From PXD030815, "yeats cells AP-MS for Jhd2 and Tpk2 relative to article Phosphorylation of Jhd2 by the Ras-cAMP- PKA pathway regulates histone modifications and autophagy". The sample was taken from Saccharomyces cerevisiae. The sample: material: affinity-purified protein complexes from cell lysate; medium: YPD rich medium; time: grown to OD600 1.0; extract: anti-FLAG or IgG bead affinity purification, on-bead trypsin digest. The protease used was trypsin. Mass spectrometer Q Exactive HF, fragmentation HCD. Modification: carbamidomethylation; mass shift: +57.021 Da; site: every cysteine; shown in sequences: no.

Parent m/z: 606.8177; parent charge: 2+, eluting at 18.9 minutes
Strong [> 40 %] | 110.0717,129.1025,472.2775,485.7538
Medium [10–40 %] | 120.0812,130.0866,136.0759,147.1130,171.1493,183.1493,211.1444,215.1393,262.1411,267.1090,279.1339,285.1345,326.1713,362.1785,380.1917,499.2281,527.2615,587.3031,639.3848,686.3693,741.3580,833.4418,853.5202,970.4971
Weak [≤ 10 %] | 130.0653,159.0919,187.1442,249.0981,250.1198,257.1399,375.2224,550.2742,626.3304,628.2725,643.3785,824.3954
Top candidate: IEHFVDPLDK
Estimated probability: 99%
Other candidates: none in contention
Elemental formula: C56H85N13O17
Share of listed intensity explained: 83%
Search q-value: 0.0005
Protein: Glycine--tRNA ligase 1, mitochondrial (GRS1, P38088)
Organism: Saccharomyces cerevisiae
Observed mass: 1211.621 Da
Cleavage: one end was not made by the enzyme
Order taken from the database: none
Assigned peaks: 110.0717 [Imm-H]; 120.0812 [Imm-F]; 129.1025 [y1-H2O]; 130.0866 [y1-NH3]; 147.1130 [y1]; 183.1493 [PL-CO internal]; 211.1444 [PL internal]; 215.1393 [a2]; 249.0981 [EH-H2O internal]; 257.1399 [HF-CO internal]; 262.1411 [y2]; 267.1090 [EH internal]; 285.1345 [HF internal]; 326.1713 [DPL internal]; 362.1785 [b3-H2O]; 375.2224 [y3]; 380.1917 [b3]; 472.2775 [y4]; 485.7538 [y8^2]; 499.2281 [HFVD internal]; 527.2615 [b4]; 550.2742 [y9^2]; 587.3031 [y5]; 626.3304 [b5]; 686.3693 [y6]; 741.3580 [b6]; 833.4418 [y7]; 970.4971 [y8]